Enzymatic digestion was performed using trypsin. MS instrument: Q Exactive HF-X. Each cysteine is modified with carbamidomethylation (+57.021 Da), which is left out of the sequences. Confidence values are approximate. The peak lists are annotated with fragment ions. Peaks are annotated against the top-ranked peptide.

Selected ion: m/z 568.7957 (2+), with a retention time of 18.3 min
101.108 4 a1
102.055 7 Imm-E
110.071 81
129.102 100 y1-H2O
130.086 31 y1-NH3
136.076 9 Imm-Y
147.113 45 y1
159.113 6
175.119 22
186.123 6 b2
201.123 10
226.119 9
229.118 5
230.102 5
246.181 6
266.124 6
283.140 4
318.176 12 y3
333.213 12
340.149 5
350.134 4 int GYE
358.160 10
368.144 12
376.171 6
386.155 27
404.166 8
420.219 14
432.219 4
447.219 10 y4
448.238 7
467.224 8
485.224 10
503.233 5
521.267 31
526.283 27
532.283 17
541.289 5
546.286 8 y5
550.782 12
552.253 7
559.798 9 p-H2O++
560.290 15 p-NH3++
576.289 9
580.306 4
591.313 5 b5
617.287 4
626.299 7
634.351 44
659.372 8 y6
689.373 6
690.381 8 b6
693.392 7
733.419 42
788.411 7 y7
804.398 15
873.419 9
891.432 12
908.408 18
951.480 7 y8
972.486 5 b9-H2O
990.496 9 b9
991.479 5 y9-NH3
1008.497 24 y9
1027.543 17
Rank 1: KGYELVEGNK
Match confidence: good
Competing matches: none
Chemical formula: C50H81N13O17
Matched intensity: 37%
Bonds covered: 8 of 9
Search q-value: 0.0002
Neutral mass: 1135.577 Da
Order taken from the database: G8-N9